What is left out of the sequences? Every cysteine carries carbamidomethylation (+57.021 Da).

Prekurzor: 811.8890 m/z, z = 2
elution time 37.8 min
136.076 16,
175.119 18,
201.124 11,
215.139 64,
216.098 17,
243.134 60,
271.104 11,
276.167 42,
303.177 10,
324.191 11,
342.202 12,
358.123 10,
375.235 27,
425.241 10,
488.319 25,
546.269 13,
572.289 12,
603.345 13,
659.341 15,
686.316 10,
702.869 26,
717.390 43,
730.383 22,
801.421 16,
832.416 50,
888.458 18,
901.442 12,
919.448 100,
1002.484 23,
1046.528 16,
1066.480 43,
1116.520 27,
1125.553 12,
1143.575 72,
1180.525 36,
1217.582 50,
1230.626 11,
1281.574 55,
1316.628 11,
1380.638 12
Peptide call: EIVTNM(ox)SN(deam)NDLVTR (0.95)
PTMs: oxidation on M6 and deamidation on N8
Monoisotopic mass: 1621.7618 Da
Matched intensity: 73%
Bond coverage: 12 of 13
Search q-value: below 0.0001
From protein: Pyrroloquinoline quinone-dependent pyranose dehydrogenase beta-propeller domain-containing protein (SMACR_09305, A0A8S8ZWW0)
Location: 138-151
Species: Sordaria macrospora
Explained peaks: y1 (175.12); y2 (276.17); y3 (375.24); y4 (488.32); y5 (603.35); y6 (717.39); y7 (832.42); y8 (919.45); y9 (1066.48); y10 (1180.53); y11 (1281.57); y12 (1380.64); b2 (243.13); b3 (342.20); y8-H2O (901.44); y9-CH4SO (1002.48); y10-CH4SO (1116.52); y11-CH4SO (1217.58); b3-H2O (324.19); b4-H2O (425.24); b6-H2O (686.32); a2 (215.14); internal VT (201.12); internal TN (216.10)

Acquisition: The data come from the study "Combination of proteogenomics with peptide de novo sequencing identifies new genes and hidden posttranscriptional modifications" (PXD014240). Sample: Sordaria macrospora. Conditions of this sample: strain: R19027 (wild type); genotype: wild type; genome: PRJNA391581; material: mycelium; time: 7 days; medium: BMM liquid medium; method: trypsin digestion, pH 8. The protein sample was treated with trypsin for digestion.